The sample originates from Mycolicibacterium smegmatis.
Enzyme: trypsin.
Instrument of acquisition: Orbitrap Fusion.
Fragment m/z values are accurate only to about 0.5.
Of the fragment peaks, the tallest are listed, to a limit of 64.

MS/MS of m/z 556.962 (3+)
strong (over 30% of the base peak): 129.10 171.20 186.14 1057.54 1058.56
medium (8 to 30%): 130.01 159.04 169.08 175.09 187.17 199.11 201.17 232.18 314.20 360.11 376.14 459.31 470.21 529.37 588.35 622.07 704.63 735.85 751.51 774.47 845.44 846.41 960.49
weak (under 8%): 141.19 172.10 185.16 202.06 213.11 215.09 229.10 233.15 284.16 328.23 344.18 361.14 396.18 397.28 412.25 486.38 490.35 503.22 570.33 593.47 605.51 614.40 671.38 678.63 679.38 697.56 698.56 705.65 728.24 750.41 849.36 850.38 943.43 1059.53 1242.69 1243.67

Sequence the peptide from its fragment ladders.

The neutral mass of the precursor (m/z 556.962, 3+) is 1667.864 Da.

In the y series, reading runs from the C-terminus and begins at water plus a proton (19.018):
y1 175.09: +156.07 = R
y2 232.18: +57.09 = G
y3 360.11: +127.93 = K/Q
y4 459.31: +99.20 = V
y5 588.35: +129.04 = E
y6 774.47: +186.12 = W
y7 845.44: +70.97 = A
y8 960.49: +115.05 = D
y9 1057.54: +97.05 = P
y11 1242.69: +185.15 = a mass that would fit A + N, or G + K/Q
Delta (MH+ - last y): 426.18 = an unread stretch

b ladder as read from the N-terminus, with a proton (1.007) as the base:
b2 199.11: +198.10 = a mass that would fit P + T, or V + V
b3 314.20: +115.09 = D

Joining the ladders at b 314.20 and y 1242.69: 112.99 = L/I

Reading, N- to C-terminus: {198.10}DL{185.15}PDAWEV(K/Q)GR (unresolved stretches are given as masses). Read L as L or I.

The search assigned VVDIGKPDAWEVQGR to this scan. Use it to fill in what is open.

- VV: calculated 198.137, observed 198.10
- GK: calculated 185.116, observed 185.15
The peptide's calculated mass is 1667.863 Da.

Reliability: confident, 99%
Annotated peaks: 159.04 = imm. W, 171.20 = a2, 175.09 = y1, 199.11 = b2, 215.09 = y2-NH3, 232.18 = y2, 314.20 = b3, 360.11 = y3, 459.31 = y4, 529.37 = y9(2+), 570.33 = y5-H2O, 588.35 = y5, 593.47 = y10(2+), 622.07 = y11(2+), 678.63 = y12(2+), 735.85 = y13(2+), 774.47 = y6, 845.44 = y7, 846.41 = y7 isotope, 943.43 = y8-NH3, 960.49 = y8, 1057.54 = y9, 1058.56 = y9 isotope, 1242.69 = y11, 1243.67 = y11 isotope